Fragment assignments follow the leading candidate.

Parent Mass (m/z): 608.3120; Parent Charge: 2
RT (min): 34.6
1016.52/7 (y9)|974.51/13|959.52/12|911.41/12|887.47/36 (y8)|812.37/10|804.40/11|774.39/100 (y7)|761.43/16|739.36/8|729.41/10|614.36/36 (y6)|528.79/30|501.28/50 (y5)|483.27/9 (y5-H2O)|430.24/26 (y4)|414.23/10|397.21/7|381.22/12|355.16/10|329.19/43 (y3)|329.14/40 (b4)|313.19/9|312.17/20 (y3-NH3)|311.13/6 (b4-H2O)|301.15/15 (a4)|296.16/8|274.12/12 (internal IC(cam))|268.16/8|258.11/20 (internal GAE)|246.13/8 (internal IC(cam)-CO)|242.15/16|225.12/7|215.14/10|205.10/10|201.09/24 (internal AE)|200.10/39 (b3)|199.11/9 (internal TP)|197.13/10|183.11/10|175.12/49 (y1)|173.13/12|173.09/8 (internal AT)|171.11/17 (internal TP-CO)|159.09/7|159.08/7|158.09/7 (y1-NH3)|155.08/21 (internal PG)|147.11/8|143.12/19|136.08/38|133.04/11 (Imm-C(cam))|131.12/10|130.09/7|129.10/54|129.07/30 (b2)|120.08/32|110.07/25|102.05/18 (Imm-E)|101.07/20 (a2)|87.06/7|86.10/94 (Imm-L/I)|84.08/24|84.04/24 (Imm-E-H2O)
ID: AGAEIC(cam)IATPGR
Certainty: very high, 99%
Also possible: none
Calculated monoisotopic mass: 1214.6078 Da
Error: +1.4 ppm
Share of listed intensity explained: 62%
Cleavages seen: 9 of 11
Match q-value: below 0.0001
Observed mass: 1214.609 Da
Order taken from the database: A1-G2, P10-G11

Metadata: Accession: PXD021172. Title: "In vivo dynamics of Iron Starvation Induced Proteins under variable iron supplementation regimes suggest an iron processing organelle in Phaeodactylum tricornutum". Taxon: Phaeodactylum tricornutum. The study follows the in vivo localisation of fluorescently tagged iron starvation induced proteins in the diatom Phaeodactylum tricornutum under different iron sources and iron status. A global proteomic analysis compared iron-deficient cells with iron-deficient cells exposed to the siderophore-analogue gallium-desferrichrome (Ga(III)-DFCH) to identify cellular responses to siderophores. Conditions of this sample: material: cells. The peptides result from digestion with trypsin. Acquisition was done on Q Exactive Plus.